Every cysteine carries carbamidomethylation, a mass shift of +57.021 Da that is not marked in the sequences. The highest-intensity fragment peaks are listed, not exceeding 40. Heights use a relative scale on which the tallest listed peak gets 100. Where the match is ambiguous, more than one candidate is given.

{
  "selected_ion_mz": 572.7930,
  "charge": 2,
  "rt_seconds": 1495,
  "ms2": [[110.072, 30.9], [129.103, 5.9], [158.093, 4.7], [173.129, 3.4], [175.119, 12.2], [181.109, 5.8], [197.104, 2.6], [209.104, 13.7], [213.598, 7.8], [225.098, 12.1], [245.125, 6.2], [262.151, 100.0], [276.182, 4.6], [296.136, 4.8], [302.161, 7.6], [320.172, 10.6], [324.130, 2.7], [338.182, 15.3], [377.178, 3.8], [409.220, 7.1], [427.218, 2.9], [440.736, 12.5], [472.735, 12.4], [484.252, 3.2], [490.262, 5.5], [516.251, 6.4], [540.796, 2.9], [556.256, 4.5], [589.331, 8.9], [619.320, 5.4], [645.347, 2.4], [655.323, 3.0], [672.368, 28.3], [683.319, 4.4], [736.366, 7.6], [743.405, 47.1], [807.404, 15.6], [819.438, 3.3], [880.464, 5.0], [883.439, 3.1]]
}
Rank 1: LSHAM[Oxidation]VIDSR
Confidence: 0.99
Modifications: oxidation on M5 | Monoisotopic mass: 1143.5706 Da | Precursor error: +0.7 ppm | Matched intensity: 90% | Bonds covered: 9 of 9 | Neutral mass: 1143.571 Da | Cleavage: one end was not made by the enzyme | Order not fixed by the main ion series: none
Assignments:
ion	m/z
imm H	110.072
y1-NH3	158.093
a2	173.129
y1	175.119
internal HA-CO	181.109
internal SH-CO	197.104
internal HA	209.104
internal SH	225.098
y2-NH3	245.125
y2	262.151
internal SHA	296.136
b3-H2O	320.172
b3	338.182
y3	377.178
b4	409.220
y8-CH4SO++	440.736
y8++	472.735
y9-CH4SO++	484.252
y4	490.262
y9++	516.251
precursor-CH4SO++	540.796
b5	556.256
y5	589.331
b6	655.323
y6-CH4SO	672.368
y6	736.366
y7-CH4SO	743.405
y7	807.404
b8-CH4SO	819.438
y8-CH4SO	880.464
b8	883.439

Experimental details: Enzyme used for proteolysis: trypsin. The peptide ions were fragmented by HCD.